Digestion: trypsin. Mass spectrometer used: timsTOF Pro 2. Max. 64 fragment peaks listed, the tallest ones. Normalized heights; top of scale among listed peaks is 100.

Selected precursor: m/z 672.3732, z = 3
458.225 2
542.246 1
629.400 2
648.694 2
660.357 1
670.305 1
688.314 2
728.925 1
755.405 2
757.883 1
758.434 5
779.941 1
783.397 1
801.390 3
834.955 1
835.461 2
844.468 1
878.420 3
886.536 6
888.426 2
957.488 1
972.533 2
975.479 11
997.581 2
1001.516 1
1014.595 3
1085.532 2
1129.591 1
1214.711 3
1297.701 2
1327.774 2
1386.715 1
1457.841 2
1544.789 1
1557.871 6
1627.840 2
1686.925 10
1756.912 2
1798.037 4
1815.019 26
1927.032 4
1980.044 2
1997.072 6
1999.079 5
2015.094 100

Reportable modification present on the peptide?
No reportable modification.

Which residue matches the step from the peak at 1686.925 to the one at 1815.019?
Gap of 128.094 observed, consistent with residue mass 128.095 for lysine (K).

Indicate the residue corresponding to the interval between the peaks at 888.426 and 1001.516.
The gap is 113.090, which matches leucine or isoleucine (L/I), residue mass 113.084.

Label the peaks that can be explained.
629.400 -> y5 | 758.434 -> y6 | 886.536 -> y7 | 1014.595 -> y8 | 1214.711 -> y10 | 1327.774 -> y11 | 728.925 -> y12^2 | 1557.871 -> y13 | 1686.925 -> y14 | 1815.019 -> y15 | 972.533 -> y16^2 | 648.694 -> y16^3 | 458.225 -> b4 | 688.314 -> b6 | 801.390 -> b7 | 888.426 -> b8 | 1001.516 -> b9 | 1129.591 -> b10 | 1386.715 -> b12 | 757.883 -> b13^2 | 1627.840 -> b14 | 997.581 -> y8-NH3 | 834.955 -> y14-H2O^2 | 835.461 -> y14-NH3^2 | 1927.032 -> y16-NH3 | 542.246 -> b5-NH3 | 670.305 -> b6-H2O | 783.397 -> b7-H2O | 2015.094 -> precursor

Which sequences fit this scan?
AEKETELSLQKEQLQLK
Estimated confidence: very high, 99%